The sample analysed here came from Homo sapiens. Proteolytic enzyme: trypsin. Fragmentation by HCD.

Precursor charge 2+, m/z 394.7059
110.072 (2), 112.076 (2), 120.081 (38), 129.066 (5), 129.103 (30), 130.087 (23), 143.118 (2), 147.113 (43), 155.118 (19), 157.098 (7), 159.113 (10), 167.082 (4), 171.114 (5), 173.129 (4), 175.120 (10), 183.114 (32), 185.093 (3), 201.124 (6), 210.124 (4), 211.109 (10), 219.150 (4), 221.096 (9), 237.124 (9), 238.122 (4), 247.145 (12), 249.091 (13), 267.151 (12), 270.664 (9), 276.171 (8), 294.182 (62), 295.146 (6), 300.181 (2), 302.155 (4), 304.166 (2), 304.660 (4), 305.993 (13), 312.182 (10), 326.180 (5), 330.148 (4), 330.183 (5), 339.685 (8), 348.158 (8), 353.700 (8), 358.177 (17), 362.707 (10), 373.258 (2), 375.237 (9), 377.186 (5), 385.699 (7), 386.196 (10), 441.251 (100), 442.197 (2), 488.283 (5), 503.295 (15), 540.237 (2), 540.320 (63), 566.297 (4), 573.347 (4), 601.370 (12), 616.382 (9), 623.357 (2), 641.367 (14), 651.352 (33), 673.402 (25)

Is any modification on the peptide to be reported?
Modified: yes (oxidation on M1).

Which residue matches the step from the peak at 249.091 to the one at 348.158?
The separation is 99.067, consistent with valine (V) at residue mass 99.068.

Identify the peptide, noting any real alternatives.
M[Oxidation]TVFFK
Match confidence: 99%

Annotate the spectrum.
120.08 immonium F, 129.10 y1-H2O, 130.09 y1-NH3, 147.11 y1, 173.13 int(TV-CO), 183.11 int(TV-H2O), 185.09 b2-CH4SO, 201.12 int(TV), 219.15 int(VF-CO), 221.10 a2, 247.15 int(VF), 249.09 b2, 267.15 int(FF-CO), 270.66 y4^2+, 276.17 y2-H2O, 294.18 y2, 295.15 int(FF), 312.18 y5-H2O^2+, 330.15 b3-H2O, 348.16 b3, 362.71 prec-CH4SO^2+, 385.70 prec-H2O^2+, 386.20 prec-NH3^2+, 441.25 y3, 540.32 y4, 623.36 y5-H2O, 641.37 y5